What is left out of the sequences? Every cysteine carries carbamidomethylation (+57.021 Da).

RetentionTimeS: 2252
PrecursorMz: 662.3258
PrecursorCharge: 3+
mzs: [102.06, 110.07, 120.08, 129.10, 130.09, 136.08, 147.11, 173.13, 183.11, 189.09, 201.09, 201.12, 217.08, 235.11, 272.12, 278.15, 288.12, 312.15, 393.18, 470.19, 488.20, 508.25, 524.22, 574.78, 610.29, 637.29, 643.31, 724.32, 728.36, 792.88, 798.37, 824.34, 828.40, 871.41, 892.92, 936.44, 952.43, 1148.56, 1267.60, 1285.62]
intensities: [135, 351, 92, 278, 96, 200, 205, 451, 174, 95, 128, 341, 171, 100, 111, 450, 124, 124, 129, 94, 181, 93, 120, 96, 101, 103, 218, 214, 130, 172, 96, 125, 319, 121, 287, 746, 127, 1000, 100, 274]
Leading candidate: ISEAEAVHPVKNWMDMK (99%)
Modified residues: none
Error: +0.5 ppm
Share of listed intensity explained: 84%
Taxon: Homo sapiens
Residues whose order the peaks leave open: A6-V7, P9-V10, N12-W13
What each peak is: Imm-E = 102.06 | Imm-H = 110.07 | y1-H2O = 129.10 | y1-NH3 = 130.09 | y1 = 147.11 | a2 = 173.13 | b2-H2O = 183.11 | int(SE-CO) = 189.09 | int(EA) = 201.09 | b2 = 201.12 | int(SE) = 217.08 | int(AEA) = 272.12 | y2 = 278.15 | int(SEA) = 288.12 | b3-H2O = 312.15 | y3 = 393.18 | y4 = 524.22 | y9^2+ = 574.78 | y10^2+ = 643.31 | y12^2+ = 728.36 | y13^2+ = 792.88 | y6 = 824.34 | y14^2+ = 828.40 | y15^2+ = 892.92 | y16^2+ = 936.44 | y7 = 952.43 | y9 = 1148.56 | y10-H2O = 1267.60 | y10 = 1285.62

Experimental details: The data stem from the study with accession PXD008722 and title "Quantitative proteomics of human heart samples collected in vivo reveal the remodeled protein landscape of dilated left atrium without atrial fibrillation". The sample analysed here came from Homo sapiens. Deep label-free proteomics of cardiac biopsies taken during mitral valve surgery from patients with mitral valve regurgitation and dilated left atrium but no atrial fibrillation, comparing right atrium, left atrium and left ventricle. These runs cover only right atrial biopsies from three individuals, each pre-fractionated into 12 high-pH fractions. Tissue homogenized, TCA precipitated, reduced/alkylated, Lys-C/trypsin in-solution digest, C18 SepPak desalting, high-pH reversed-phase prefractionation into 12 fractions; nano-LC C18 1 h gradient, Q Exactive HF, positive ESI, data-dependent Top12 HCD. Sample conditions: material: right atrium biopsy; clinical group: mitral valve regurgitation; fraction: 9. The digest was prepared with trypsin. The fragmentation method was HCD.